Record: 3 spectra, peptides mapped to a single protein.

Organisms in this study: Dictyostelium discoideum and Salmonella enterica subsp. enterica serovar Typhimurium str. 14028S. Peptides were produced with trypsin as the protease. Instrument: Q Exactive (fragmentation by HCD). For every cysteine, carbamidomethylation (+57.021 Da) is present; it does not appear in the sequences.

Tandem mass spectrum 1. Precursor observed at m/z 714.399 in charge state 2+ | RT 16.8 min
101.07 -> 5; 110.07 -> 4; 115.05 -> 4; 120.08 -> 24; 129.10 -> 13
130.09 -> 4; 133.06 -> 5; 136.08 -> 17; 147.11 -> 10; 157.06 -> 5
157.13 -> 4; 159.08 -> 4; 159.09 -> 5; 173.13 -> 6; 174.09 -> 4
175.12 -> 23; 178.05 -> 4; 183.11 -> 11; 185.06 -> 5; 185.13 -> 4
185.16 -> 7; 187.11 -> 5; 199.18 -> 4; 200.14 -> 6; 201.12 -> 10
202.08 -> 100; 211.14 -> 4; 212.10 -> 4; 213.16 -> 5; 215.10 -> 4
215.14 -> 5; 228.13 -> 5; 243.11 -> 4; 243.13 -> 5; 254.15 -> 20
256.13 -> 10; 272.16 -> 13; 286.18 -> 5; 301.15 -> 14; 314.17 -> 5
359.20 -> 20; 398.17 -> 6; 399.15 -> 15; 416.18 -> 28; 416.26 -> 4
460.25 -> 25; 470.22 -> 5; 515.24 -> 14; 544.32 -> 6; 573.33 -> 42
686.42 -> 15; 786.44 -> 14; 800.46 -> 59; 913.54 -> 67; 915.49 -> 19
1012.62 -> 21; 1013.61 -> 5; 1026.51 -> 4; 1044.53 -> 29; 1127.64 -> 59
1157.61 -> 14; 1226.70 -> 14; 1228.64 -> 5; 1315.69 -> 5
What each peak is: y1 +R = 175.12, y3 +SP = 359.20, y4 +T = 460.25, y5 +I = 573.33, y6 +I = 686.42, y7 +N = 800.46, y8 +I = 913.54, y9 +V = 1012.62, y10 +D = 1127.64, y11 +V = 1226.70, b2 +SN = 202.08, b3 +V = 301.15, b4 +D = 416.18, b5 +V = 515.24, b2-NH3 = 185.06, b4-H2O = 398.17, b4-NH3 = 399.15, a2 = 174.09, int(VI-CO) = 185.16, int(VD-CO) = 187.11, int(IN-CO) = 200.14, int(VI) = 213.16, int(VD) = 215.10, int(IT) = 215.14, int(IN) = 228.13, int(VDV) = 314.17
ID: SNVDVINIITSPR (prob. 0.99)

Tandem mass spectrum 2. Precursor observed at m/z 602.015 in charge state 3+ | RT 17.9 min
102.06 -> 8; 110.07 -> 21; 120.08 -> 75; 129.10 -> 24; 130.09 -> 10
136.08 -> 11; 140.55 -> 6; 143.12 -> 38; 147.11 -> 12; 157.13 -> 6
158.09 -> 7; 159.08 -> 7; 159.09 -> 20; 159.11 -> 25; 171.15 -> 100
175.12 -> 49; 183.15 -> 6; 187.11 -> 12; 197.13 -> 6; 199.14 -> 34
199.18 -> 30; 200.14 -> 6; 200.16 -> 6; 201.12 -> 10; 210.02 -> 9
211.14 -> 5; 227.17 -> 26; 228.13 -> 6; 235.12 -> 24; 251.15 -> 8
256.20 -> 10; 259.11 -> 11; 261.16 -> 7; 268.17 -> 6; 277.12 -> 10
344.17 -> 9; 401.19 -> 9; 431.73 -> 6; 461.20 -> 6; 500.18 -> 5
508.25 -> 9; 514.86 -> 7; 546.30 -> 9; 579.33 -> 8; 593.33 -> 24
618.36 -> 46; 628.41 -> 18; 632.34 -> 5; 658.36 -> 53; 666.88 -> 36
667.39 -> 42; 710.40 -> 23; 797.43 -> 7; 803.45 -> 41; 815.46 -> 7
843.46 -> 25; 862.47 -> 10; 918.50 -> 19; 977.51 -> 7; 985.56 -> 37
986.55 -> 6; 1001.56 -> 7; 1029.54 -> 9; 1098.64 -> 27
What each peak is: y1 +R = 175.12, y6 = 628.41, y9 +DIE = 985.56, y10 +L = 1098.64, y11²⁺ +H = 618.36, y12²⁺ +P = 666.88, y13²⁺ +S = 710.40, y15²⁺ +SV = 803.45, b2 +VV = 199.14, b16²⁺ = 815.46, y1-NH3 = 158.09, y12-NH3²⁺ = 658.36, b3-H2O = 268.17, a2 = 171.15, int(VS-CO) = 159.11, int(VS) = 187.11, int(PH) = 235.12, int(HL) = 251.15, imm. E = 102.06, imm. H = 110.07, y12²⁺ 13C = 667.39
ID: VVSVSPHLDIEGLVIAR (prob. 0.99)

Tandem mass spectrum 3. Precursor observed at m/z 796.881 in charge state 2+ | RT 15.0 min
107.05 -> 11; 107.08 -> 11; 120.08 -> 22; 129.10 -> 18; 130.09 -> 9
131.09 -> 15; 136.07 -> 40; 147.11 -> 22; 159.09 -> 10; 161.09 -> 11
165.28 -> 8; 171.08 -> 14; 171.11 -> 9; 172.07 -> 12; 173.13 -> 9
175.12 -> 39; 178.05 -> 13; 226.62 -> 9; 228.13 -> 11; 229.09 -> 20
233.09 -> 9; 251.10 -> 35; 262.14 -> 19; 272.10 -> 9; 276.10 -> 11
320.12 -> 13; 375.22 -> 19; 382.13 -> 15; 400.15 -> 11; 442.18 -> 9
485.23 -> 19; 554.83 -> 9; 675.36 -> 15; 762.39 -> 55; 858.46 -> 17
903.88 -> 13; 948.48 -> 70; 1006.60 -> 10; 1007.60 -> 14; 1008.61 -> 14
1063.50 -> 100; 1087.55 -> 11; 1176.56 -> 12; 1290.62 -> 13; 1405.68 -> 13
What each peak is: y1 +K = 147.11, y2 +D = 262.14, y3 +L = 375.22, y6 +SNV = 675.36, y7 +S = 762.39, y8 +W = 948.48, y9 +D = 1063.50, y10 +I = 1176.56, y12 +GG = 1290.62, y1-H2O = 129.10, y1-NH3 = 130.09, b2-H2O = 171.08, b5-NH3 = 400.15, a2 = 161.09, int(GI) = 171.11, int(NG) = 172.07, int(GGI) = 228.13, int(NGG) = 229.09, imm. W = 159.09
ID: STNGGIDWSSNVLDK (prob. 0.99)

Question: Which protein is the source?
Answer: PDZ domain-containing protein (sort1, Q54GL5, Dictyostelium discoideum).

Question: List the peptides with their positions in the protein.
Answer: STNGGIDWSSNVLDK (62-76), VVSVSPHLDIEGLVIAR (127-143), SNVDVINIITSPR (502-514).

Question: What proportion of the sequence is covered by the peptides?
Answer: 45 of 771 residues covered (6%).